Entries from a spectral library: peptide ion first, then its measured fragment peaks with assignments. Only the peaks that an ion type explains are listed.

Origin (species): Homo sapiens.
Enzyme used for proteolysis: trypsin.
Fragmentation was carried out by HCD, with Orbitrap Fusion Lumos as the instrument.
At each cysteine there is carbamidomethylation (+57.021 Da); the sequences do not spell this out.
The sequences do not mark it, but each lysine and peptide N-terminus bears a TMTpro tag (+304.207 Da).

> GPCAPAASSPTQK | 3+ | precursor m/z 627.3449
141.102 / 63 <int. AP-CO>
169.097 / 116 <int. AP>
171.113 / 60 <int. PT-CO>
199.108 / 47 <int. PT>
240.134 / 141 <int. APA>
305.214 / 52 <whole tag>
309.156 / 182 <int. PTQ-H2O>
327.167 / 50 <int. PTQ>
340.717 / 40 <y3²⁺>
362.236 / 84 <b1>
380.239 / 35 <y4-H2O²⁺>
389.244 / 236 <y4²⁺>
432.760 / 46 <y5²⁺>
451.321 / 306 <y1>
562.353 / 80 <y2-NH3>
579.379 / 228 <y2>
619.320 / 226 <b3>
662.362 / 152 <a4>
680.427 / 195 <y3>
690.357 / 999 <b4>
759.469 / 37 <y4-H2O>
777.479 / 501 <y4>
858.447 / 149 <b6>
864.511 / 78 <y5>
929.483 / 127 <b7>
951.543 / 87 <y6>
998.505 / 35 <b8-H2O>
1016.515 / 85 <b8>
1085.537 / 74 <b9-H2O>
1103.546 / 69 <b9>
Confidence: 0.99